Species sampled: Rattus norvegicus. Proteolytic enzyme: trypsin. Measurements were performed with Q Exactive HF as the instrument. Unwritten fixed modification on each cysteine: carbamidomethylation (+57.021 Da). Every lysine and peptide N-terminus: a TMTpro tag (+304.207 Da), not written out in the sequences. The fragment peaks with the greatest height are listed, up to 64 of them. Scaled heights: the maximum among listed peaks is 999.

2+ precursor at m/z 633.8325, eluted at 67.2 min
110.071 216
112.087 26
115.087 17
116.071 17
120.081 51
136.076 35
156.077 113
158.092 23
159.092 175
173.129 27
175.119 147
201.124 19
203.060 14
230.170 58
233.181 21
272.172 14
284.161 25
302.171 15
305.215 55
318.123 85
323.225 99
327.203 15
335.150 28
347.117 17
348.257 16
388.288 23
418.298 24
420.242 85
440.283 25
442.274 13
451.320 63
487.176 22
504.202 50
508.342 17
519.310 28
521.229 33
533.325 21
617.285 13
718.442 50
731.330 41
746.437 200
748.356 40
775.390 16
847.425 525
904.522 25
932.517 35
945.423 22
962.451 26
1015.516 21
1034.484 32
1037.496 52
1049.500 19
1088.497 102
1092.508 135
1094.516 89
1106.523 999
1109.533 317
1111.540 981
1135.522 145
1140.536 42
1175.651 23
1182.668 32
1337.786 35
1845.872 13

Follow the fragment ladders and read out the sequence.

The precursor's neutral mass is 1265.650 Da, given m/z 633.8325 and charge 2+.

y ladder, read from the C-terminal end, beginning with water plus a proton (19.018):
y1 175.119: +156.101 = R
y2 335.150: +160.031 = C(+57.02)
y3 521.229: +186.079 = W
y5 748.356: +227.127 = perhaps A + R, or L/I + N, or Q + V (order unknown)
y6 847.425: +99.069 = V
Step from the last y ion to MH+: 419.23 = D with the terminal +304.21

b series from the N-terminal end, starting value H+ (1.007):
b1 420.242: +419.235 = D with the terminal +304.21
b2 519.310: +99.068 = V
b4 746.437: +227.127 = perhaps A + R, or L/I + N, or Q + V (order unknown)
b5 932.517: +186.080 = W
End of the b ladder to MH+ - H2O: 316.13 = perhaps C(+57.02) + R (order unknown)

Sequence with mass gaps: DV[227.127]WCR.

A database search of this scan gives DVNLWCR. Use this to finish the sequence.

NL weighs 227.127, for the gap of 227.127.
Peptide mass: 1265.651 Da (calculated).

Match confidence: 0.98
Marked peaks: 112.087 imm R-NH3; 158.092 y1-NH3; 159.092 imm W; 175.119 y1; 305.215 intact tag; 318.123 y2-NH3; 327.203 internal VNL; 335.150 y2; 420.242 b1; 504.202 y3-NH3; 519.310 b2; 521.229 y3; 617.285 y4-NH3; 718.442 a4; 731.330 y5-NH3; 746.437 b4; 748.356 y5; 847.425 y6; 904.522 a5; 932.517 b5